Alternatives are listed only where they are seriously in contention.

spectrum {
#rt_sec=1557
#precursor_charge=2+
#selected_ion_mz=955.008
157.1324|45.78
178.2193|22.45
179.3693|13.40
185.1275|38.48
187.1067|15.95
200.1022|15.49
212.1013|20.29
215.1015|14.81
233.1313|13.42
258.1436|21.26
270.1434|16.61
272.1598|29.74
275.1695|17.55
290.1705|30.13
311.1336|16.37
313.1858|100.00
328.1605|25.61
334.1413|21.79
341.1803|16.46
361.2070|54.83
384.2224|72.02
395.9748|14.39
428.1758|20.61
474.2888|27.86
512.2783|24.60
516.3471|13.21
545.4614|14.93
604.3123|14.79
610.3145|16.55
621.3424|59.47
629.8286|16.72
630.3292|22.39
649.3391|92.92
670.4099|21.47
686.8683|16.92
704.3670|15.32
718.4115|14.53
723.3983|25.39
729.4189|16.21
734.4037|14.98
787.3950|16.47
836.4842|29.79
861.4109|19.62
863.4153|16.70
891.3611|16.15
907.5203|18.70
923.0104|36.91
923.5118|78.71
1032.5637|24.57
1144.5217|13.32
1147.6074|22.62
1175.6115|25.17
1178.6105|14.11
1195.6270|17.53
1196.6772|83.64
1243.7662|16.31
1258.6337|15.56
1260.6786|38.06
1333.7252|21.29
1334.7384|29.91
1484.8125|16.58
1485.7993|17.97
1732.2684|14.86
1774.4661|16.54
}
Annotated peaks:
290.1705,y2 +E[+14.0157]K
361.2070,y3 +A
474.2888,y4 +I
734.4037,y6 +M[+15.9949]L
1260.6786,y11
185.1275,b2 +AL
313.1858,b3 +Q
384.2224,b4 +A
512.2783,b5 +Q
649.3391,b6 +H
861.4109,b8 +PD
1175.6115,b11 +KSV
272.1598,y2-18
670.4099,y6-64
1196.6772,y11-64
1484.8125,b14-64
157.1324,a2
621.3424,a6
923.0104,precursor-64^2+
328.1605,QAQ internal
334.1413,SVM[+15.9949] internal
341.1803,PDK internal
923.5118,precursor-64^2+ iso1
Assignment: ALQAQHPDKSVM[+15.9949]LIAE[+14.0157]K
Estimated confidence: fairly confident
Mods: oxidation on M12 and methylation on E16
Formula: C83H141N23O26S
Monoisotopic mass: 1908.0139 Da
Explained intensity: 57%
Cleavages seen: 10 of 16
Source protein: Aconitase (Fjoh_1951, A5FII7)
Residues: 219-235
Neutral mass: 1908.001 Da

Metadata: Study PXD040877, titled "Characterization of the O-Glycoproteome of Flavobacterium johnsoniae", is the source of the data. The biological source of the sample is Flavobacterium johnsoniae UW101. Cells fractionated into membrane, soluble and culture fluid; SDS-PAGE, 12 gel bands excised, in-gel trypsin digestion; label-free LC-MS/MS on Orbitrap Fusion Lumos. Recorded for this sample: strain: UW101; material: soluble fraction; extract: SDS-PAGE gel bands, trypsin digest. The protease here was trypsin. Data acquired on Orbitrap Fusion Lumos.